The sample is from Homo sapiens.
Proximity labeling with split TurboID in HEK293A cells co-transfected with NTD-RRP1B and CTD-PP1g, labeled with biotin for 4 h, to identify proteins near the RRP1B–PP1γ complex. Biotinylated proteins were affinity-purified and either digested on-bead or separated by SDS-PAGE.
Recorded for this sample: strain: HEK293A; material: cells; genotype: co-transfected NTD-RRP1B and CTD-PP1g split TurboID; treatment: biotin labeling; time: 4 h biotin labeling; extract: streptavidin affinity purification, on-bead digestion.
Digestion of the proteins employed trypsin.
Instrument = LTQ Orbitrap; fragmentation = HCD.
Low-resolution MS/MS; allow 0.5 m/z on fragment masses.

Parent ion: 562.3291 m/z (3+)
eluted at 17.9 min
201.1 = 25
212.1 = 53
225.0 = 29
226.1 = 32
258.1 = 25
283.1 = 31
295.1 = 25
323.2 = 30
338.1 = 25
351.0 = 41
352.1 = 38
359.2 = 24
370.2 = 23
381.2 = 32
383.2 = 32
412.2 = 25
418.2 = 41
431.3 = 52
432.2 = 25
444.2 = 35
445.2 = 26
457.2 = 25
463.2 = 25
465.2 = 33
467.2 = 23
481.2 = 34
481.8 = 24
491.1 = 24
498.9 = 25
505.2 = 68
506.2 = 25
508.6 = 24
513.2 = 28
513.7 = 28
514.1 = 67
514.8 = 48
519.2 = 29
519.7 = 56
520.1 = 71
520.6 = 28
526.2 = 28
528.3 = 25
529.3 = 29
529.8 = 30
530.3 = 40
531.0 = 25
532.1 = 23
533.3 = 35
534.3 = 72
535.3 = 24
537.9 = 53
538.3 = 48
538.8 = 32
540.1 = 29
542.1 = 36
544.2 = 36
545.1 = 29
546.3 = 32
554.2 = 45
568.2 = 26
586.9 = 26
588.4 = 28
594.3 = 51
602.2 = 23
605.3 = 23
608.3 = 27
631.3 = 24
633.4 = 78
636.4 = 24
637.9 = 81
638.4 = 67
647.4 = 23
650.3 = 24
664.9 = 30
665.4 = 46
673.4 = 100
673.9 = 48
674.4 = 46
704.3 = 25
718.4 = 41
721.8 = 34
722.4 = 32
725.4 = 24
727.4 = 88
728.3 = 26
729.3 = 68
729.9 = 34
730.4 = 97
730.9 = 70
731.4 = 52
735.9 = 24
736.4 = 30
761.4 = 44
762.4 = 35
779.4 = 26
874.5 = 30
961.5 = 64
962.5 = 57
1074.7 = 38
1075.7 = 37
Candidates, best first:
1) AGPNASIISLKSDKKR (very strong)
Chemical formula: C72H129N23O23; Error: +1.4 ppm; Share of listed intensity explained: 23%; Bond coverage: 12 of 15; Organism: Homo sapiens; Measured neutral mass: 1683.965 Da
Interpreted peaks:
ion	m/z
y12²⁺	673.4
y13²⁺	730.4
y11²⁺	637.9
y5	633.4
y8	961.5
y9²⁺	537.9
y3	431.3
y10²⁺	594.3
y6	761.4
y9	1074.7
b3	226.1
y4	546.3
y7	874.5
b4-NH3	323.2
y14²⁺	779.4
y4-H2O	528.3
y9³⁺	359.2